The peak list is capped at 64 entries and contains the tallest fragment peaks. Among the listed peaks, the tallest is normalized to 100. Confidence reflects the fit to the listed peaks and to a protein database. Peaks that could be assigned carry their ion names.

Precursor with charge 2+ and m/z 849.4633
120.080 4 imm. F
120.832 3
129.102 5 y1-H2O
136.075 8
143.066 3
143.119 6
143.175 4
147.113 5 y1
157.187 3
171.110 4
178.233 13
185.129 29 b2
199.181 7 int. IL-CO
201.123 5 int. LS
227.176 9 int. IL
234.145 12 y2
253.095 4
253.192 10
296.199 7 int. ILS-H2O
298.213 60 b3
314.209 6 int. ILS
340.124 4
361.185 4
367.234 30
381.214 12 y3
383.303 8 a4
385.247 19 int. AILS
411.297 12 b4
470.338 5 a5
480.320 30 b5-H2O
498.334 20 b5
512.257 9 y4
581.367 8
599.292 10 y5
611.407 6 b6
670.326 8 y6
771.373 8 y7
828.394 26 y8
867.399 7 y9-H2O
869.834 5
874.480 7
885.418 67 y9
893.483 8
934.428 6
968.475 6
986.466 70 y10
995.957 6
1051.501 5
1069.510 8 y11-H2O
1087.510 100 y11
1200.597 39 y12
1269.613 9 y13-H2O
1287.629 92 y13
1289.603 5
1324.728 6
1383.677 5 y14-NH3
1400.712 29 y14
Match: LAILSLTTGGTASMFSK (prob. 99%)
PTMs: none
Explained intensity: 82%
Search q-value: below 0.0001
Measured neutral mass: 1696.912 Da
Order not shown by the fragments: L1-A2

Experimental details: The protease used was trypsin. Acquisition details: instrument Orbitrap Fusion Lumos, fragmentation HCD.